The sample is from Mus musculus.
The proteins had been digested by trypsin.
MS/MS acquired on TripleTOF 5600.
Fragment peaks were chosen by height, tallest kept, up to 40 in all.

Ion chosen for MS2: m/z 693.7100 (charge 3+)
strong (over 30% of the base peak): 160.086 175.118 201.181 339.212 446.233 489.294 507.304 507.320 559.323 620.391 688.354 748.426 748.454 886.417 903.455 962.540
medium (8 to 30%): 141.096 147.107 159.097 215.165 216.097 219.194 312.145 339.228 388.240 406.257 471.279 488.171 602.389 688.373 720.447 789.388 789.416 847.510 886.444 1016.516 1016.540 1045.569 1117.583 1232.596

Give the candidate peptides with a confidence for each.
[iTRAQ8plex]-TTLQVDTLNTELAAER
Estimated confidence: 99%

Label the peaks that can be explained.
748.45 b(4)
903.46 y(8)
620.39 b(3)
507.30 b(2)
489.29 b(2)-18
559.32 y(5)
175.12 y(1)
688.35 y(6)
446.23 y(4)
886.42 y(8)-17
962.54 b(6)
847.51 b(5)
1232.60 y(11)
1117.58 y(10)
1016.54 y(9)
789.42 y(7)
216.10 internal NT
406.26 b(1)
1045.57 b(7)-18
602.39 b(3)-18
720.45 a(4)

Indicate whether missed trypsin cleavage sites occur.
Missed cleavages: none.

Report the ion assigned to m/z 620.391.
m/z 620.391: b(3), the first 3 residues (TTL), charge 1+.

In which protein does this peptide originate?
Myosin-10 (Myh10, Q61879), residues 1762 to 1777.

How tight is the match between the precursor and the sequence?
Against the calculated m/z of 693.7127, the error is -3.9 ppm.